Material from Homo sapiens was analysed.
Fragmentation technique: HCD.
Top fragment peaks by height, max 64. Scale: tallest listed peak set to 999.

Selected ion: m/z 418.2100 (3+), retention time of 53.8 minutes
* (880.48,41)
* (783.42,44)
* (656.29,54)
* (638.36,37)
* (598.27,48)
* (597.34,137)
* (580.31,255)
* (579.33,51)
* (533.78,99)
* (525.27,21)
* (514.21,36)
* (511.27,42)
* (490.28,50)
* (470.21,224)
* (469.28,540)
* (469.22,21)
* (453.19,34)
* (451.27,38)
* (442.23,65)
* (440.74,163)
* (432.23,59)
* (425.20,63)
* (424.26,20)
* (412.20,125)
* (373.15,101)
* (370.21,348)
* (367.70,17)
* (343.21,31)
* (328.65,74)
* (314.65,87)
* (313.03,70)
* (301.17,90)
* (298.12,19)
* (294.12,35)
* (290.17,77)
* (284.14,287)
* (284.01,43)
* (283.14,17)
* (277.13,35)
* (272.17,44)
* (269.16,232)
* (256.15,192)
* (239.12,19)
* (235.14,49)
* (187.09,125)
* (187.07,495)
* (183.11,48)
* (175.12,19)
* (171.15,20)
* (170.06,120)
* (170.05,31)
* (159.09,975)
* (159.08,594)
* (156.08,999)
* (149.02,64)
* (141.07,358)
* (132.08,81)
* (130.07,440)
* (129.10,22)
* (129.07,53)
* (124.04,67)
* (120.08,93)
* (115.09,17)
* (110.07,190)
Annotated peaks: y1 +H at 156.08; y2 +L at 269.16; y3 +T at 370.21; y4 +V at 469.28; y4 2+ at 235.14; y5 +Q at 597.34; y6 +W at 783.42; y7 +P at 880.48; y7 2+ at 440.74; y8 2+ +W at 533.78; b2 +GE at 187.07; b3 +W at 373.15; b5 +PW at 656.29; y4-H2O at 451.27; y5-H2O at 579.33; y5-NH3 at 580.31; y5-H2O 2+ at 290.17; y7-NH3 2+ at 432.23; y8-NH3 2+ at 525.27; a2 at 159.08; internal-WP-CO at 256.15; internal-WP at 284.14; internal-PWQ at 412.20; internal-PWQV at 511.27; imm. H at 110.07; imm. W at 159.09
Matches:
#1 GEWPWQVTLH [high]
Chemical formula: C60H81N15O15
Calculated monoisotopic mass: 1251.6037 Da
Mass error: +3.6 ppm
Cleavages seen: 8 of 9
Taxon: Homo sapiens
Measured neutral mass: 1251.608 Da
Residues the ladder does not order: G1-E2